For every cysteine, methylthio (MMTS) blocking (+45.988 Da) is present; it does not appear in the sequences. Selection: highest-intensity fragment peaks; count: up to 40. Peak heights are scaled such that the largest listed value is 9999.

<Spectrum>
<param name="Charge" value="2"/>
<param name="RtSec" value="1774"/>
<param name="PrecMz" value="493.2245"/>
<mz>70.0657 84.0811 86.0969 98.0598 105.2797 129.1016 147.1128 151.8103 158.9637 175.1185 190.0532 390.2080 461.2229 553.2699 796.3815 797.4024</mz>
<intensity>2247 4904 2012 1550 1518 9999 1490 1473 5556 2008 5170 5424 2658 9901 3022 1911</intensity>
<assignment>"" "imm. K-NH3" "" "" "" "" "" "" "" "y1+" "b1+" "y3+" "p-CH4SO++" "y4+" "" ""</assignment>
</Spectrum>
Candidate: (+42.01)-M(+15.99)DKYTNR - 99%
PTMs: acetylation on the N-terminus and oxidation on M1; Bonds covered: 4 of 6; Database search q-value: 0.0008; Source protein: Protein HOL1 (HOL1, P53389); Location: 1-7; Measured neutral mass: 984.434 Da

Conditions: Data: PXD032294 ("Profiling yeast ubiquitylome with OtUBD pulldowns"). Origin (species): Saccharomyces cerevisiae. The sample: material: whole cell lysate, affinity pulldown eluate; medium: YPD; time: mid-exponential phase. Enzymatic digestion was performed using trypsin. The instrument in this experiment was Q Exactive.